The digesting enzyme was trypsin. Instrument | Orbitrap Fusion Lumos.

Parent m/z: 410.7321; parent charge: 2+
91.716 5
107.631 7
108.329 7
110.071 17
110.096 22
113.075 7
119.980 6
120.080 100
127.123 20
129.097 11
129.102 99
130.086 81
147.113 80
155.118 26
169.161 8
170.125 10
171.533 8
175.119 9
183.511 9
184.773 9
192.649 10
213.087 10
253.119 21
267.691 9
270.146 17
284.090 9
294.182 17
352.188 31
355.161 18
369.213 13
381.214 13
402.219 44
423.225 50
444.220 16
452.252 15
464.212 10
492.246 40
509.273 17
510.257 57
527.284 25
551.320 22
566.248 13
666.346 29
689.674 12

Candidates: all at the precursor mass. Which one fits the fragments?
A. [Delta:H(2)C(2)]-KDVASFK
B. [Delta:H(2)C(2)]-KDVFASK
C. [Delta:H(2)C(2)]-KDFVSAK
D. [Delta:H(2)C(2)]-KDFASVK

The answer is A. b and y ions that find a matching peak: 10 for A, 7 for B, 5 for C and 5 for D.

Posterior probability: 90%
Assignments: 120.08 (immonium F), 127.12 (a1), 129.10 (y1-H2O), 130.09 (y1-NH3), 147.11 (y1), 155.12 (b1), 253.12 (b2-NH3), 270.15 (b2), 294.18 (y2), 352.19 (b3-NH3), 369.21 (b3), 381.21 (y3), 402.22 (p-NH3++), 423.23 (b4-NH3), 452.25 (y4), 509.27 (b5-H2O), 510.26 (b5-NH3), 527.28 (b5), 551.32 (y5), 666.35 (y6)